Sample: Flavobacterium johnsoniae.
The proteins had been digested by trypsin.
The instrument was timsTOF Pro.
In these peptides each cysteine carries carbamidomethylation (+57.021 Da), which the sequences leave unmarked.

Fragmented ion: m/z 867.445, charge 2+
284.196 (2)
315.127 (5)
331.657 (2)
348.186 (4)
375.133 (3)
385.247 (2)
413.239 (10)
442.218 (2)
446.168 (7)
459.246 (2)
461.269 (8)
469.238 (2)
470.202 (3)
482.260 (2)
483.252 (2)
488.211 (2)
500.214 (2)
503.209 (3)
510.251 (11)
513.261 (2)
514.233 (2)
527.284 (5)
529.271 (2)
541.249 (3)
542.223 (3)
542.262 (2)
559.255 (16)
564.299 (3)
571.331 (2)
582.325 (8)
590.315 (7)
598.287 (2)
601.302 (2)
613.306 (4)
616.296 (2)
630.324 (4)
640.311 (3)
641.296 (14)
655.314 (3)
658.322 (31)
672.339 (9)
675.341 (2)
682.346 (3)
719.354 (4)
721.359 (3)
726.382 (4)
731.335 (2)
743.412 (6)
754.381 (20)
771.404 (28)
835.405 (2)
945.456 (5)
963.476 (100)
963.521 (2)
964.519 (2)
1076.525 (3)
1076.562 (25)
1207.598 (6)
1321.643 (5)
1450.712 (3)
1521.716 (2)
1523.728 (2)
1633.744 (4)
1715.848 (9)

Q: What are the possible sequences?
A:
#1 LVAENMIPFEEINSK [99%]

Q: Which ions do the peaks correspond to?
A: 348.186 (y3+) | 461.269 (y4+) | 590.315 (y5+) | 719.354 (y6+) | 963.476 (y8+) | 1076.562 (y9+) | 1207.598 (y10+) | 1321.643 (y11+) | 1521.716 (y13+) | 284.196 (b3+) | 413.239 (b4+) | 527.284 (b5+) | 658.322 (b6+) | 771.404 (b7+) | 945.456 (y8-H2O+) | 510.251 (b5-NH3+) | 640.311 (b6-H2O+) | 641.296 (b6-NH3+) | 754.381 (b7-NH3+) | 385.247 (a4+) | 630.324 (a6+) | 743.412 (a7+) | 315.127 (internal AEN) | 375.133 (internal ENM) | 446.168 (internal AENM) | 503.209 (internal PFEE) | 616.296 (internal PFEEI)

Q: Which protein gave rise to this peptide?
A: Glu/Leu/Phe/Val dehydrogenase, C terminal (Fjoh_0457, A5FMS4), residues 265 to 279.

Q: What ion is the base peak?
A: m/z 963.476 is labelled y8+, which refers to the last 8 residues (PFEEINSK), charge 1+.

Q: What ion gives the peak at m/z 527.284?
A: At m/z 527.284 the ion is b5+, which denotes the first 5 residues (LVAEN), charge 1+.

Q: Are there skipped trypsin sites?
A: No site was missed.